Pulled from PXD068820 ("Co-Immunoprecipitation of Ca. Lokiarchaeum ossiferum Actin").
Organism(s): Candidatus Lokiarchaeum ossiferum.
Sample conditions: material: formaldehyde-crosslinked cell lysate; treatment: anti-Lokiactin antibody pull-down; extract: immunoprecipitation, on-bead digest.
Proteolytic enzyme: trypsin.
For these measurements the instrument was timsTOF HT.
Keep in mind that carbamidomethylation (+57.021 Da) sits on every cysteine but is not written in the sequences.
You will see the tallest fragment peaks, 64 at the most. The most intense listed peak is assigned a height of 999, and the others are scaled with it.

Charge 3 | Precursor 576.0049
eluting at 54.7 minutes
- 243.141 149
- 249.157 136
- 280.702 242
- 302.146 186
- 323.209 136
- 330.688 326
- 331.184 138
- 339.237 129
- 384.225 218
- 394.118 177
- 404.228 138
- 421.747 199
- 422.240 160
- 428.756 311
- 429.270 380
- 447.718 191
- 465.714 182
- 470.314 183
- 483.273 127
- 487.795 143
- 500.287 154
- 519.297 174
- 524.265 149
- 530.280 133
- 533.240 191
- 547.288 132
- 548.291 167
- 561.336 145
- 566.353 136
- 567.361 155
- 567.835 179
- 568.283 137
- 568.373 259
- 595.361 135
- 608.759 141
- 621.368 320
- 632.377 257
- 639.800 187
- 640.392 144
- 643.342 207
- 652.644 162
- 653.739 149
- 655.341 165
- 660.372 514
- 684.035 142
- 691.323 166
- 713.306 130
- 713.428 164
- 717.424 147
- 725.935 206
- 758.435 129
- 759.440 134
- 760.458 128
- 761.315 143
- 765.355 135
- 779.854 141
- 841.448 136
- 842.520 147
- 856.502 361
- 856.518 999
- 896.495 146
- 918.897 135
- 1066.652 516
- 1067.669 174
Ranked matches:
  YLGNVIPIPLEEIKK: 60%
Observed mass: 1724.993 Da
Matched peaks:
856.518  y7
1066.652  y9
660.372  b6
428.756  y7(2+)
632.377  a6
384.225  int. LGNV
643.342  b6-17
249.157  a2
547.288  b5